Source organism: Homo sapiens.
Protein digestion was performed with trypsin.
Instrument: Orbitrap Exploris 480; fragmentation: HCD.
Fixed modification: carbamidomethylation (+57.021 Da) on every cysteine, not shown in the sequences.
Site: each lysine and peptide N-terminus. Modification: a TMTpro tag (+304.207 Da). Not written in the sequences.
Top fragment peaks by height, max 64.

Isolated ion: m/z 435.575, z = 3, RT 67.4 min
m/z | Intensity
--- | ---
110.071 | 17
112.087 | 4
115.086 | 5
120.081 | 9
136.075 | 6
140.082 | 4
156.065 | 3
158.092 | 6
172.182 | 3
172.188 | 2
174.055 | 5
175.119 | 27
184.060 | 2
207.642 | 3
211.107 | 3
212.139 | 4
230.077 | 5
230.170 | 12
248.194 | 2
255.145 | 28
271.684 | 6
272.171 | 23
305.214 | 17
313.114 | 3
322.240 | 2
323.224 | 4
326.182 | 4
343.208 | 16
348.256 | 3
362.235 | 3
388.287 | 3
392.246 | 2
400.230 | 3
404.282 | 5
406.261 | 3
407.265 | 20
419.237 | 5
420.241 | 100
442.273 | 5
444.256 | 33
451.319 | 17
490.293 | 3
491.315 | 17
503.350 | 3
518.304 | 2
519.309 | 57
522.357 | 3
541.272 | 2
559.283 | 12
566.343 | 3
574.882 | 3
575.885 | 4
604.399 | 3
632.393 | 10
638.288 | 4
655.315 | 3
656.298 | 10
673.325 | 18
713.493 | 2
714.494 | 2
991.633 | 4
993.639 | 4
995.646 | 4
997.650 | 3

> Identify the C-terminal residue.
Arginine, symbol R.

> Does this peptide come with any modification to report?
No modification to report.

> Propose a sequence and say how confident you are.
DVLNDTAPR
Probability: 0.99
Other contenders: none

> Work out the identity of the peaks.
112.087 R-NH3 immonium; 158.092 y1-NH3; 175.119 y1; 230.077 internal ND; 255.145 y2-NH3; 272.171 y2; 305.214 tag ion; 326.182 y3-NH3; 343.208 y3; 392.246 a1; 420.241 b1; 444.256 y4; 491.315 a2; 519.309 b2; 541.272 y5-H2O; 559.283 y5; 604.399 a3; 632.393 b3; 655.315 y6-H2O; 656.298 y6-NH3; 673.325 y6

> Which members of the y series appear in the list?
y1, y2, y3, y4, y5 and y6.